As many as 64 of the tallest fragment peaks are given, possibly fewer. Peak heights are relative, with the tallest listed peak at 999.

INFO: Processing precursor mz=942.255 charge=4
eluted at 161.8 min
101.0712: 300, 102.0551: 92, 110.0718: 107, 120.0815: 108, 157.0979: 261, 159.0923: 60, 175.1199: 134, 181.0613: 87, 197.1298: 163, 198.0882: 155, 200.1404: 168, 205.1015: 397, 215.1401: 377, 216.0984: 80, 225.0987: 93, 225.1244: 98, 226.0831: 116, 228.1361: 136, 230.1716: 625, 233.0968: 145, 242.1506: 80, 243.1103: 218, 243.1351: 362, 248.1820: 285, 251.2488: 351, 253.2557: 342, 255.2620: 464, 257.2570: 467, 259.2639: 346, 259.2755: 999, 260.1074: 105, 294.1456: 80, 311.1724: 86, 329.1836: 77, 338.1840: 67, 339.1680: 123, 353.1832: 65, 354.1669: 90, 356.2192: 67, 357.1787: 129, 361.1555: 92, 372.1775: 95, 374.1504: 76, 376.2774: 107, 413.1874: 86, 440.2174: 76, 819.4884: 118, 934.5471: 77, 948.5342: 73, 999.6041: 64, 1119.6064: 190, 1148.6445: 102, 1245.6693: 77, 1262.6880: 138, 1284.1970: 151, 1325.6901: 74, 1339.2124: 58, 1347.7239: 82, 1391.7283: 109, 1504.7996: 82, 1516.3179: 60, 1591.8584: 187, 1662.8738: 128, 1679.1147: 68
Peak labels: 175.1199 y1 +R; 819.4884 y5; 948.5342 y6 +E; 1148.6445 y8 +SL; 1262.6880 y9 +N; 1391.7283 y10 +E; 1504.7996 y11 +L; 1591.8584 y12 +S; 1662.8738 y13 +A; 1119.6064 y16(2+) +SMK[+229.1629]; 1347.7239 y20(2+); 233.0968 b2 +TM; 361.1555 b3 +Q; 1245.6693 y9-NH3; 1339.2124 y20-NH3(2+); 1516.3179 y23-H2O(2+); 205.1015 a2; 101.0712 imm(Q); 102.0551 imm(E); 230.1716 whole tag
Candidate: TMQNLEIELQSQLSMK[+229.1629]ASLENSLEETK[+229.1629]GR (confidence 0.90)
Elemental formula: C153[13C]8H275N41[15N]2O55S2; Bonds covered: 13 of 28; Source protein: Keratin, type I cytoskeletal 14 (KRT14, P02533); Taxon: Homo sapiens; Order not fixed by the main ion series: T1-M2, N4-L9, Q10-L13, S14-K16, S22-L23, E25-G28

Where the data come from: Species sampled: Mytilus galloprovincialis. Sample details: material: oocytes; multiplexed conditions: seawater control, DMSO 1.5 M, ethylene glycol 1.5 M, each cryoprotectant with flash freezing or monitored slow freezing; fraction: 8. Enzyme used for proteolysis: trypsin. Tandem mass spectra were obtained on LTQ Orbitrap Elite.